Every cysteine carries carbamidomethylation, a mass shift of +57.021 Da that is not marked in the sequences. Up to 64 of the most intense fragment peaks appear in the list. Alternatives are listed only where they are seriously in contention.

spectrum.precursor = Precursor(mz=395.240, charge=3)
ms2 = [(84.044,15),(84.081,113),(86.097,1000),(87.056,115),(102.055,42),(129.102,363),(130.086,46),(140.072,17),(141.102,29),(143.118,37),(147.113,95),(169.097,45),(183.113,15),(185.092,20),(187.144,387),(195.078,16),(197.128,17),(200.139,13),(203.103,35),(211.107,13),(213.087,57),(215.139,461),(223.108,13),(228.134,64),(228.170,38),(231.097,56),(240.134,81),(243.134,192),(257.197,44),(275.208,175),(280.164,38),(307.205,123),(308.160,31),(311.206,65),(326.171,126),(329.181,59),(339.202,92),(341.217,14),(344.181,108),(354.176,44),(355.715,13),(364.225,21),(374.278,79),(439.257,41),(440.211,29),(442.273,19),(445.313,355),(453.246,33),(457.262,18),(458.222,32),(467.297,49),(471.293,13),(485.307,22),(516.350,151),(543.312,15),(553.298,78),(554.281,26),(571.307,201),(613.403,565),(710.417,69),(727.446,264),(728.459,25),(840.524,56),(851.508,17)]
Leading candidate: IETLNPAAVKK - near certain, 99%
Mods: none
Chemical formula: C53H94N14O16
Share of listed intensity explained: 87%
Bonds covered: 9 of 10
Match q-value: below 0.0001
Neutral mass: 1182.698 Da
Termini: one end was not made by the enzyme
Stretches of unproven order: I1-E2
Fragment assignments: y1+ +K (147.113), y2+ +K (275.208), y3+ +V (374.278), y4+ +A (445.313), y5+ +A (516.350), y6+ +P (613.403), y6++ (307.205), y7+ +N (727.446), y7++ (364.225), y8+ +L (840.524), y9++ +T (471.293), b2+ +IE (243.134), b3+ +T (344.181), b4+ +L (457.262), b5+ +N (571.307), y1-H2O+ (129.102), y1-NH3+ (130.086), y2-H2O+ (257.197), y7-NH3+ (710.417), y7-NH3++ (355.715), b3-H2O+ (326.171), b4-H2O+ (439.257), b5-H2O+ (553.298), b5-NH3+ (554.281), a2+ (215.139), a5+ (543.312), int(PA-CO) (141.102), int(PA) (169.097), int(LN-CO) (200.139), int(ET-CO) (203.103), int(ET-H2O) (213.087), int(LN) (228.134), int(VK) (228.170), int(ET) (231.097), int(PAA) (240.134), int(TLN) (329.181), int(PAAV) (339.202), int(NPAA) (354.176), int(ETLN) (458.222), int(PAAVK) (467.297), imm. E-H2O (84.044), imm. K-NH3 (84.081), imm. L/I (86.097), imm. N (87.056), imm. E (102.055)

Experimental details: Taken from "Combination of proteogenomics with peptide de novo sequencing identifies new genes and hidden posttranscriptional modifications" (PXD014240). Organism(s): Sordaria macrospora. The sample: strain: R19027 (wild type); genotype: wild type; genome: PRJNA391581; material: mycelium; time: 7 days; medium: BMM liquid medium; method: trypsin digestion, pH 8. Proteins were subjected to digestion with trypsin.